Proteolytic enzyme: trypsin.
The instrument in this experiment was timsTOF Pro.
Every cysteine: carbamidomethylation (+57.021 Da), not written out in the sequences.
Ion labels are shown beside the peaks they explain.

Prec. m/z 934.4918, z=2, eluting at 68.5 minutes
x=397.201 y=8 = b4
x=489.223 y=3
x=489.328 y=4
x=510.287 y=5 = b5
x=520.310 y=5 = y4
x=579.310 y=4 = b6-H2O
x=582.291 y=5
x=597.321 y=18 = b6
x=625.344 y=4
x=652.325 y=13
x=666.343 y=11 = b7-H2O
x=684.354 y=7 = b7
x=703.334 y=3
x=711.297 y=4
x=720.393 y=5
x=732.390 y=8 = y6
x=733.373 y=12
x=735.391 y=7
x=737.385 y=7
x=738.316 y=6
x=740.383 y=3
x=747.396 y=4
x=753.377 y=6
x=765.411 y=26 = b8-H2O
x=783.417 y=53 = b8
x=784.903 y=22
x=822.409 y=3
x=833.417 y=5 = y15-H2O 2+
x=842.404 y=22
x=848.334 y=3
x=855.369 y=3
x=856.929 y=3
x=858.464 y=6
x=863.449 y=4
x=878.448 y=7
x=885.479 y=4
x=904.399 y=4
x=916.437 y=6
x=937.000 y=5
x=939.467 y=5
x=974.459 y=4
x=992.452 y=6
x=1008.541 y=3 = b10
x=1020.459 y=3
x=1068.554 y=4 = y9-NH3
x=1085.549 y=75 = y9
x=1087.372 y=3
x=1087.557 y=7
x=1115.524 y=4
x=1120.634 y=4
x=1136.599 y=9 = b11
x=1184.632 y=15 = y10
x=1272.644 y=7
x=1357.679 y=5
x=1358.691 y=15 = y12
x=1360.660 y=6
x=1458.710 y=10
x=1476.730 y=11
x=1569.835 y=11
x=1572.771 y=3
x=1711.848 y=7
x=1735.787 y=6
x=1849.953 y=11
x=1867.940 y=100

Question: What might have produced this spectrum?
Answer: LADPLSSVPQQPDYIPK
Chance of being right: 0.99